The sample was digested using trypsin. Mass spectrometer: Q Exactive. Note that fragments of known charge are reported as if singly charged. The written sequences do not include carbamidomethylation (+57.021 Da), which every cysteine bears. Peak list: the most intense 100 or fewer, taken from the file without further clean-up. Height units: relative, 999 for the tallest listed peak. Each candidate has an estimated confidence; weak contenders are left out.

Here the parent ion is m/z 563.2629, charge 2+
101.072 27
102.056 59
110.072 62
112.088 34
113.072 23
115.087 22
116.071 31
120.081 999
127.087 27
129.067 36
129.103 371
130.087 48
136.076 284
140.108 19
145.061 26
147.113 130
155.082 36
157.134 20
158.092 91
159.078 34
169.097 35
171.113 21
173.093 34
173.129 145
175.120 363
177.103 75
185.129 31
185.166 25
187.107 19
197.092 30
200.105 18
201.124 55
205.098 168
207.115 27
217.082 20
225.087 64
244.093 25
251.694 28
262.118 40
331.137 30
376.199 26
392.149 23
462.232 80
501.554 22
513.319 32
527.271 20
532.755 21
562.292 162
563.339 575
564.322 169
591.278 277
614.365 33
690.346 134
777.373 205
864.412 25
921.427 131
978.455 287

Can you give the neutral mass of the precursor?
The neutral mass is 1124.511 Da, from (m/z − 1.00728) × 2.

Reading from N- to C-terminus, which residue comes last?
R (arginine).

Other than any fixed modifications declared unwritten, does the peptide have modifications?
Modifications to report: none.

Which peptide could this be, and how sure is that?
FGGSSVESAER [very strong]

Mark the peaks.
102.056 imm. E, 112.088 imm. R-NH3, 120.081 imm. F, 145.061 int GS, 158.092 y1-NH3, 159.078 int SA, 169.097 int SV-H2O, 175.120 y1, 177.103 a2, 187.107 int SV, 205.098 b2, 217.082 int ES, 262.118 b3, 331.137 b4-H2O, 462.232 y4, 591.278 y5, 690.346 y6, 777.373 y7, 864.412 y8, 921.427 y9, 978.455 y10

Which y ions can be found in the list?
y1, y4, y5, y6, y7, y8, y9 and y10.

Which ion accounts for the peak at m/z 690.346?
m/z 690.346 is assigned as y6, that is, the last 6 residues (VESAER), charge 1+.

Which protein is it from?
Aspartokinase 2, chloroplastic (AK2, O23653), residues 88 to 98; it is shared, with other genes numbering 3.